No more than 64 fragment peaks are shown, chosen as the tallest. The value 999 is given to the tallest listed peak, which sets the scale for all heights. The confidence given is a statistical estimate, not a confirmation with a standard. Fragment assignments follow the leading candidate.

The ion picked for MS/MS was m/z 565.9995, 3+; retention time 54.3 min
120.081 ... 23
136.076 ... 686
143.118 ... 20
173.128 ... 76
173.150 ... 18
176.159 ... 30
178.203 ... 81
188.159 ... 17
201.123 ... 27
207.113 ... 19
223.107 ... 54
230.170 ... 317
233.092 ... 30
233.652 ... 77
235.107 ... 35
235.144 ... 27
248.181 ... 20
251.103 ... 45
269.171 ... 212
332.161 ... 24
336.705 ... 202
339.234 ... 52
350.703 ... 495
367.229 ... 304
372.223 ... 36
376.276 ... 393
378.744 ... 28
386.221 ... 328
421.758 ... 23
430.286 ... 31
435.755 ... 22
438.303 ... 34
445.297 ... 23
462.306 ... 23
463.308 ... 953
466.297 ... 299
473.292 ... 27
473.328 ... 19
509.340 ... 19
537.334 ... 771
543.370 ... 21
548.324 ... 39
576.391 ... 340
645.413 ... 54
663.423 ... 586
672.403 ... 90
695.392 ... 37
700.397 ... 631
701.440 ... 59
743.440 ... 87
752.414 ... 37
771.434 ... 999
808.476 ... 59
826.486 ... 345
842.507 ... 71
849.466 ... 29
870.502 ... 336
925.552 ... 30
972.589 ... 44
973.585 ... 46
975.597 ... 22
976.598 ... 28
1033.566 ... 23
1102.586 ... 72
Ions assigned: immonium Y = 136.076 | int SL-CO = 173.128 | int SL = 201.123 | int AY-CO = 207.113 | int YS-CO = 223.107 | whole tag = 230.170 | int YS-H2O = 233.092 | b2^2 = 233.652 | int AY = 235.107 | int YS = 251.103 | b3^2 = 269.171 | a1 = 339.234 | b4^2 = 350.703 | b1 = 367.229 | y1 = 376.276 | b5^2 = 386.221 | b6^2 = 435.755 | a2 = 438.303 | y2-H2O = 445.297 | y2 = 463.308 | b2 = 466.297 | a3 = 509.340 | b3 = 537.334 | y3 = 576.391 | y4-H2O = 645.413 | y4 = 663.423 | a4 = 672.403 | b4 = 700.397 | a5 = 743.440 | b5 = 771.434 | y5-H2O = 808.476 | y5 = 826.486 | a6 = 842.507 | b6 = 870.502 | y6 = 925.552 | b7 = 1033.566 | b8-H2O = 1102.586
Peptide: (+229.16)-HVAYAVYSLSK(+229.16)
Assignment confidence: 99%
Modifications: a TMT 6/10/11-plex tag on the N-terminus and a TMT 6/10/11-plex tag on K11; Elemental formula: C74[13C]8H128N16[15N]2O20; Monoisotopic mass: 1694.9761 Da; Bonds covered: 10 of 10; Precursor neutral mass: 1694.977 Da; Residues the ladder does not order: none

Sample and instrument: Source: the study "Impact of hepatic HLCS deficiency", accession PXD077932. The sample was sourced from Mus musculus. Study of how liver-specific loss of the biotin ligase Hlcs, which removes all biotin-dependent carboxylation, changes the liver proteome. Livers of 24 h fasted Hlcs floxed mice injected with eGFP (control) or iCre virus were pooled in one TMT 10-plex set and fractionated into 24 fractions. Conditions of this sample: run type: fraction series; material: liver; genotype: Hlcs floxed; time: 24 h fasted; tmt mix: eGFP-injected control and iCre-injected Hlcs liver knockout; fraction: 12. Protein cleavage by trypsin. Spectra from Orbitrap Fusion Lumos, fragmentation method HCD.